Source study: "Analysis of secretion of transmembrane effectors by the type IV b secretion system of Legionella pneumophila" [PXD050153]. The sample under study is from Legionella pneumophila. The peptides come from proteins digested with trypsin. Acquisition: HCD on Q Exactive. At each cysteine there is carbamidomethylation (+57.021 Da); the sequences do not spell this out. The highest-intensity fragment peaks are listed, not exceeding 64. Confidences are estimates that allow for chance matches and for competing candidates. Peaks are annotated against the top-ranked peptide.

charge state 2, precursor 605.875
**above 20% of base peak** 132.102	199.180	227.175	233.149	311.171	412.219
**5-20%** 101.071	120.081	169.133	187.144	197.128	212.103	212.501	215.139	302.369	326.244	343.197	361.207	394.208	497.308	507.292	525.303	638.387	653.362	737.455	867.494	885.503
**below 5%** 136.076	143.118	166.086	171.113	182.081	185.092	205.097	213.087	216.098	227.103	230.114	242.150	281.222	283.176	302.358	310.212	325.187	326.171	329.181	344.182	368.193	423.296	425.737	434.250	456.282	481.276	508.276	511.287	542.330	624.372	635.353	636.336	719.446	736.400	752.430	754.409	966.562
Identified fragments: [(132.102, "y1"), (233.149, "y2"), (361.207, "y3"), (885.503, "y8"), (227.175, "b2"), (326.244, "b3"), (423.296, "b4"), (737.455, "b7"), (215.139, "y2-H2O"), (343.197, "y3-H2O"), (344.182, "y3-NH3"), (456.282, "y4-H2O"), (867.494, "y8-H2O"), (966.562, "y9-H2O"), (719.446, "b7-H2O"), (199.180, "a2"), (169.133, "int. VP-CO"), (197.128, "int. VP"), (212.103, "int. QT-H2O"), (216.098, "int. NT"), (230.114, "int. QT"), (242.150, "int. IQ"), (310.212, "int. IVP"), (311.171, "int. PVN"), (329.181, "int. NTI"), (412.219, "int. PVNT"), (525.303, "int. PVNTI"), (653.362, "int. PVNTIQ"), (101.071, "immonium Q")]
Putative IDs:
1) LIVPVNTIQTL, probability 0.99
Molecular formula: C56H99N13O16; Calculated mass: 1209.7333 Da; Share of listed intensity explained: 70%; Cleavages seen: 7 of 10; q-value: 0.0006; Cleavage: one end was not made by the enzyme; Residues whose order the peaks leave open: V5-T7